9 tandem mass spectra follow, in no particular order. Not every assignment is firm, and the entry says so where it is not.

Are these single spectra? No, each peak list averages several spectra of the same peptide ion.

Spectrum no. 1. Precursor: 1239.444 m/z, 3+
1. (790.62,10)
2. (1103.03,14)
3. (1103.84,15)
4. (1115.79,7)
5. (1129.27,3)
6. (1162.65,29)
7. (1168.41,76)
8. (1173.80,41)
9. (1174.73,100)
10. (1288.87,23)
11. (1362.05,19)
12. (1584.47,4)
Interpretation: (+28.03)-DAPAES(+79.97)DAEEEAEDDDNEGDDSDNESK(+28.03)S(+79.97)EETK(+28.03) (10%); (+28.03)-DAPAES(+79.97)DAEEEAEDDDNEGDDSDNES(+79.97)K(+28.03)SEETK(+28.03) (10%); (+28.03)-DAPAES(+79.97)DAEEEAEDDDNEGDDS(+79.97)DNESK(+28.03)SEETK(+28.03) (10%); (+28.03)-DAPAES(+79.97)DAEEEAEDDDNEGDDSDNESK(+28.03)SEET(+79.97)K(+28.03) (5%)
The site of the modification is ambiguous.
Peak identities, taking the likeliest candidate: 1103.03 y29-H3PO4 3+; 1115.79 b21-H3PO4 2+; 1168.41 y30 3+; 1288.87 y22-H2O 2+ or y22-NH3 2+; 1362.05 y23 2+; 1584.47 b15-H3PO4

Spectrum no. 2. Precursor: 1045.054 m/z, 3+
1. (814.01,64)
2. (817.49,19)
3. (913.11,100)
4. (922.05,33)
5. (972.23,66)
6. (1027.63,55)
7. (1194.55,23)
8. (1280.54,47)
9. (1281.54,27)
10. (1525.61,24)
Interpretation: (+28.03)-TQTEEEAEHES(+79.97)DDDESMGGEEEEEAGK(+28.03) (35%); (+28.03)-TQTEEEAEHESDDDES(+79.97)MGGEEEEEAGK(+28.03) (10%); (+28.03)-T(+79.97)QTEEEAEHESDDDESMGGEEEEEAGK(+28.03) (5%); (+28.03)-TQT(+79.97)EEEAEHESDDDESMGGEEEEEAGK(+28.03) (5%)
The site of the modification is ambiguous.
Peak identities, taking the likeliest candidate: 814.01 b14-H3PO4 2+; 817.49 b7; 922.05 b16-H3PO4 2+; 1027.63 b17-H2O 2+; 1194.55 y21 2+ or b10-H2O; 1280.54 y12

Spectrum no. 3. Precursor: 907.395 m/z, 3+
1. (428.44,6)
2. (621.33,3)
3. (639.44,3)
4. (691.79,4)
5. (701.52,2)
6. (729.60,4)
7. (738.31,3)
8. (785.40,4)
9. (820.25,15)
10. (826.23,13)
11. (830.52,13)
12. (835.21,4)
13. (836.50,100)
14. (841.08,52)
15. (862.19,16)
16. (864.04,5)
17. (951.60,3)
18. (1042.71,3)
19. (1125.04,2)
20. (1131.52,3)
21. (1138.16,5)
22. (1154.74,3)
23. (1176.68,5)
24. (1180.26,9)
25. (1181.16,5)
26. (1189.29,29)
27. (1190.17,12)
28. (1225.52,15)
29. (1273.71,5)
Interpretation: (+28.03)-RSK(+28.03)PIEEEETGSGSQS(+79.97)GGES(+79.97)PEAK(+28.03) (40%); (+28.03)-RSK(+28.03)PIEEEETGS(+79.97)GSQSGGES(+79.97)PEAK(+28.03) (15%); (+28.03)-RSK(+28.03)PIEEEETGSGS(+79.97)QSGGES(+79.97)PEAK(+28.03) (15%); (+28.03)-RSK(+28.03)PIEEEET(+79.97)GSGSQSGGES(+79.97)PEAK(+28.03) (10%)
The site of the modification is ambiguous.
Peak identities, taking the likeliest candidate: 428.44 b3; 639.44 y5; 836.50 b15 2+; 864.04 y17-H3PO4 2+; 1138.16 y21-H2O 2+; 1154.74 b9; 1189.29 b22-H3PO4 2+; 1273.71 b23 2+

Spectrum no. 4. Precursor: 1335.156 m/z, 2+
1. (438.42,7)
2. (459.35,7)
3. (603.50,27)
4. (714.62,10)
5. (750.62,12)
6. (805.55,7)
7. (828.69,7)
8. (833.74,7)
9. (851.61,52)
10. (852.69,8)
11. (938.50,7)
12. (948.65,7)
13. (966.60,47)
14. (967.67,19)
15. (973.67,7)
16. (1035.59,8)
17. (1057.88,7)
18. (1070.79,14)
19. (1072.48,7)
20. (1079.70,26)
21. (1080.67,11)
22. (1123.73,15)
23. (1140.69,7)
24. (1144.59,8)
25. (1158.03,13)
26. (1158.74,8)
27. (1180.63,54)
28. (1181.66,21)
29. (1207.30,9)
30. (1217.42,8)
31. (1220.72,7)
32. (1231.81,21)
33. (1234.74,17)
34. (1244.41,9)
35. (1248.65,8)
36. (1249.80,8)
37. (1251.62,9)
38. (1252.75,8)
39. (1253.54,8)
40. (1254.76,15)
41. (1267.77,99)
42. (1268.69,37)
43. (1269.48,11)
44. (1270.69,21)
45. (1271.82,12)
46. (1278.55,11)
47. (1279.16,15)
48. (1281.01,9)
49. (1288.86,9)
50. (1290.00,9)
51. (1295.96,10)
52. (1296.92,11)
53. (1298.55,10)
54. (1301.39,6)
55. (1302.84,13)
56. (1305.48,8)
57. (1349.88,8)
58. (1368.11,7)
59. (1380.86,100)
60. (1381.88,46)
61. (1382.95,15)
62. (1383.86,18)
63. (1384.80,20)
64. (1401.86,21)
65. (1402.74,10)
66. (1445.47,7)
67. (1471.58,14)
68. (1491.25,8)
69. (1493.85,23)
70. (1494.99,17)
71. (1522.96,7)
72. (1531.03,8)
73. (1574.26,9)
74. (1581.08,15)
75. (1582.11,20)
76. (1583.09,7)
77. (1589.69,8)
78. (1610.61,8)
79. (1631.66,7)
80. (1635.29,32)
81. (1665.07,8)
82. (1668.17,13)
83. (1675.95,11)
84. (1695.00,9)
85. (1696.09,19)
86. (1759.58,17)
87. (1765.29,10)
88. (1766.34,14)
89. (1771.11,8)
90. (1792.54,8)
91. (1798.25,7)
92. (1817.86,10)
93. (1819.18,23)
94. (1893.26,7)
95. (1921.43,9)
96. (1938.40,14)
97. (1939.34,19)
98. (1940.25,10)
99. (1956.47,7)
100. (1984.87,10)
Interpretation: EAFVGNLDQN(+0.98)SILSTLDTFSGGGIGR (35%); EAFVGNLDQ(+0.98)NSILSTLDTFSGGGIGR (35%); EAFVGN(+0.98)LDQNSILSTLDTFSGGGIGR (30%)
The site of the modification is ambiguous.
Peak identities, taking the likeliest candidate: 459.35 y5; 603.50 y7; 714.62 b7-NH3; 750.62 y8; 851.61 y9; 852.69 y9 iso1; 948.65 y10-H2O; 966.60 y10; 967.67 y10 iso1; 1072.48 b10-NH3; 1079.70 y11; 1080.67 y11 iso1; 1158.74 b11-H2O; 1180.63 y12; 1181.66 y12 iso1; 1267.77 y13; 1268.69 y13 iso1; 1270.69 y25 2+; 1380.86 y14; 1381.88 y14 iso1; 1384.80 b13-H2O; 1493.85 y15; 1494.99 y15 iso1; 1581.08 y16; 1675.95 a16; 1696.09 y17

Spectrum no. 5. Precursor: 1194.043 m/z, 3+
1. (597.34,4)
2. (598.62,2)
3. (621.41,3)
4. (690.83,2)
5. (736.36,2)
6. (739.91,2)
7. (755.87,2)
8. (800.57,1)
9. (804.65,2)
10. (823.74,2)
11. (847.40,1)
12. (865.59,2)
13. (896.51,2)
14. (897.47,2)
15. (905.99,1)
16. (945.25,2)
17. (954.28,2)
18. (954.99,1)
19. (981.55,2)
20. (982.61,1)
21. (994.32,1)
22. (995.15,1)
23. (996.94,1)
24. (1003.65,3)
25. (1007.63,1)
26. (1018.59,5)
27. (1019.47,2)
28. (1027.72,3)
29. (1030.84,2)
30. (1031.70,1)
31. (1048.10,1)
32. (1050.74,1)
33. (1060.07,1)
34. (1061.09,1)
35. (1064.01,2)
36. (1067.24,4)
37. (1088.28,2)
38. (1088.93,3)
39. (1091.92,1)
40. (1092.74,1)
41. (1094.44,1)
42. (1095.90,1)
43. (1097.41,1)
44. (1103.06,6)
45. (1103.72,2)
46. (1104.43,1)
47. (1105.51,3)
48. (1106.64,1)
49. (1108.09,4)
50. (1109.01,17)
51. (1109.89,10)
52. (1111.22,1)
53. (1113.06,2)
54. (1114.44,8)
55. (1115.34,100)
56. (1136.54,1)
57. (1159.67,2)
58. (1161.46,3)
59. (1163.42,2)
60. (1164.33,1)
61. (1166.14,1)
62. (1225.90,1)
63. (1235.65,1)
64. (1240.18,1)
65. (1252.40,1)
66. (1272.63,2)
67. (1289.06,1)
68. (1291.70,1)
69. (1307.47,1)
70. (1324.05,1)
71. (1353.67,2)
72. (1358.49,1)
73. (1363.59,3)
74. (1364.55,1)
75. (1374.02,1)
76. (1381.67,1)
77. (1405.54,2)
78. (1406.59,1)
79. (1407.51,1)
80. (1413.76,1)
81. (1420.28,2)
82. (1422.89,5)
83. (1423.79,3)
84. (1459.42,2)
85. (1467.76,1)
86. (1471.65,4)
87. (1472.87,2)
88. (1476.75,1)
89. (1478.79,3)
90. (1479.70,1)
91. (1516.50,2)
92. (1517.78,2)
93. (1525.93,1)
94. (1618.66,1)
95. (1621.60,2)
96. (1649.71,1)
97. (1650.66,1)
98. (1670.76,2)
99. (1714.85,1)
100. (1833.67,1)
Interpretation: (+42.01)-PAEEK(+42.01)PES(+79.97)DEEDES(+79.97)DDEDESEEDDDS(+79.97)EK(+28.03) (40%); (+42.01)-PAEEK(+42.01)PES(+79.97)DEEDESDDEDES(+79.97)EEDDDS(+79.97)EK(+28.03) (25%); (+42.01)-PAEEK(+42.01)PES(+79.97)DEEDES(+79.97)DDEDES(+79.97)EEDDDSEK(+28.03) (20%)
The site of the modification is ambiguous.
Peak identities, taking the likeliest candidate: 621.41 b5-H2O; 865.59 b7; 945.25 y7; 1115.34 y27-H3PO4 3+; 1471.65 y23 2+

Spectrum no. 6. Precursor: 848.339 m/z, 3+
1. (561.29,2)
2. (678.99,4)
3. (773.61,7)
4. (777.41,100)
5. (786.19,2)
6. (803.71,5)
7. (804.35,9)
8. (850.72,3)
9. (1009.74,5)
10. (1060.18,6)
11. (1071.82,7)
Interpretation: (+28.03)-S(+79.97)IAEMGEVDEDSESS(+79.97)AK(+28.03)EEEK(+28.03) (10%); (+28.03)-S(+79.97)IAEMGEVDEDSES(+79.97)SAK(+28.03)EEEK(+28.03) (10%); (+28.03)-S(+79.97)IAEMGEVDEDS(+79.97)ESSAK(+28.03)EEEK(+28.03) (10%); (+28.03)-SIAEMGEVDEDSES(+79.97)S(+79.97)AK(+28.03)EEEK(+28.03) (10%)
The site of the modification is ambiguous.
Peak identities, taking the likeliest candidate: 777.41 y20-H2O 3+; 1071.82 b19-H3PO4 2+

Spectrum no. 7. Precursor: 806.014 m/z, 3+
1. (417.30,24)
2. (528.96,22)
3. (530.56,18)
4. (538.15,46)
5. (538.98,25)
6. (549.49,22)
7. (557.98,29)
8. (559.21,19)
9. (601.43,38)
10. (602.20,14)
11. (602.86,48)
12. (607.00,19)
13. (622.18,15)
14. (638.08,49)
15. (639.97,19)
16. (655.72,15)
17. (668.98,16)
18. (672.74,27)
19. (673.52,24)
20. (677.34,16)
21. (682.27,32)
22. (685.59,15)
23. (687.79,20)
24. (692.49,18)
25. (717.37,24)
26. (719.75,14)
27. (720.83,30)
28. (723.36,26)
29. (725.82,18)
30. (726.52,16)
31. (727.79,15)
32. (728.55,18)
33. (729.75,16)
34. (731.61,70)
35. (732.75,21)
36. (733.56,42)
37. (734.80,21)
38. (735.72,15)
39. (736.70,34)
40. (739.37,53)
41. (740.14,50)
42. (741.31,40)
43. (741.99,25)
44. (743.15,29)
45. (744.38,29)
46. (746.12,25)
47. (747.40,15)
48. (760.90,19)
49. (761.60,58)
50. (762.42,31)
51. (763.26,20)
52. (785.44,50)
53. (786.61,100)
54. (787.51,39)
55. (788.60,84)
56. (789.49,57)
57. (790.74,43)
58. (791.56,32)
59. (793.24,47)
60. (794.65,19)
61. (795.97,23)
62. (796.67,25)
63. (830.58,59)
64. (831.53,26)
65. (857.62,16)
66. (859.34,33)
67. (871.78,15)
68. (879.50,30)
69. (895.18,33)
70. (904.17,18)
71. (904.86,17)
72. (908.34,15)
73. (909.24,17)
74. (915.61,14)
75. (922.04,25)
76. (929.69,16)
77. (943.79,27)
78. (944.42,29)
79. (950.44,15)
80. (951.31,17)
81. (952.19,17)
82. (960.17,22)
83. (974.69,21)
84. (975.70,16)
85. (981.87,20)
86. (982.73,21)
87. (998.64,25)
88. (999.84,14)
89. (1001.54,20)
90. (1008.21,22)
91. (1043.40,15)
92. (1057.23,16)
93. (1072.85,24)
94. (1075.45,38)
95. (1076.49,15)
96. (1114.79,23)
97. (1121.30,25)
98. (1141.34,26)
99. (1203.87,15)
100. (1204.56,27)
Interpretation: (+28.03)-SRSEIN(+0.98)DEDEAS(+79.97)GEEELLEK(+28.03) (99%)
Peak identities: 417.30 y3; 530.56 y4; 601.43 b5; 602.86 b10 2+; 607.00 y10 2+; 788.60 y6; 793.24 y13 2+; 830.58 b15-H3PO4 2+; 879.50 b15 2+; 895.18 b16-H3PO4 2+; 908.34 y15 2+; 974.69 y8; 975.70 y8 iso1; 1008.21 b18-H3PO4 2+; 1057.23 b18 2+; 1075.45 b9; 1076.49 b9 iso1; 1204.56 b10

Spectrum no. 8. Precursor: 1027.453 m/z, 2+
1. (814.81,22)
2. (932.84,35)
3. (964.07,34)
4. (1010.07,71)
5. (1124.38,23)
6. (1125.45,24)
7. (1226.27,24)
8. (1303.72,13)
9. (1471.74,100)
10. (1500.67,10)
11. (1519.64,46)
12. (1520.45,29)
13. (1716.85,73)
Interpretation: unidentified

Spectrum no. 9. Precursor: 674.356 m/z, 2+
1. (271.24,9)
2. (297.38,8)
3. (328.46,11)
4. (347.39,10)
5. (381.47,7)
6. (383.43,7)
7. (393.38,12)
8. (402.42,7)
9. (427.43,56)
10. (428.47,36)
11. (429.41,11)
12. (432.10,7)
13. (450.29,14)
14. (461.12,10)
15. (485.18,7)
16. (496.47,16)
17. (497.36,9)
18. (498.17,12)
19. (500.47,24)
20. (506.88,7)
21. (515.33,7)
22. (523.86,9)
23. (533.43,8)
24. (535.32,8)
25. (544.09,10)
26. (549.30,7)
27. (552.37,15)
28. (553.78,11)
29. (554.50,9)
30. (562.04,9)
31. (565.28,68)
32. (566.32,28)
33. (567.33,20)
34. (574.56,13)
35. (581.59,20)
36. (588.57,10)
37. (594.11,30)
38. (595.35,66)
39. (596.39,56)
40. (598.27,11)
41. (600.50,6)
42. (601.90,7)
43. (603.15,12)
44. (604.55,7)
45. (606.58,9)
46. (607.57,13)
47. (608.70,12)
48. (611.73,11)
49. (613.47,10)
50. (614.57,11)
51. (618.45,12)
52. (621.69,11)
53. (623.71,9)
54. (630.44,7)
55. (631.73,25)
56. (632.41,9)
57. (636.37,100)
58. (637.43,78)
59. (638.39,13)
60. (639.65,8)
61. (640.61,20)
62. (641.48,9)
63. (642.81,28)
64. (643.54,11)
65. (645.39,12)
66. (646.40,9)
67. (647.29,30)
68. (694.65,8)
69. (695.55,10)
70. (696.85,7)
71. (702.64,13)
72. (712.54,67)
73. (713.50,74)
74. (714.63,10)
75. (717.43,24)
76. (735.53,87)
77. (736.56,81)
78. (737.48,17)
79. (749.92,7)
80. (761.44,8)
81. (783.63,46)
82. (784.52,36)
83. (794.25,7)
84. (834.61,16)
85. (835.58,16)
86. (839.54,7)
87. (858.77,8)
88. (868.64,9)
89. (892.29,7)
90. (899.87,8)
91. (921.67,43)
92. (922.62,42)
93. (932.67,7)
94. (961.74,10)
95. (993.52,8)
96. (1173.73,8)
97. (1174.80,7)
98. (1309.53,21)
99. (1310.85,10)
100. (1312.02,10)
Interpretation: (+28.03)-QAAKSVVAN(+0.98)GM(+15.99)AR (99%)
Peak identities: 271.24 a3; 393.38 y3; 427.43 b4; 450.29 y4; 496.47 b5-H2O; 565.28 y5; 566.32 y5 iso1; 613.47 b6; 636.37 y6; 694.65 b7-H2O; 695.55 b7-NH3; 712.54 b7; 735.53 y7; 783.63 b8; 834.61 y8; 921.67 y9

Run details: The sample is from Arabidopsis thaliana. Fragmentation = CID. Fragment m/z values are accurate only to about 0.5.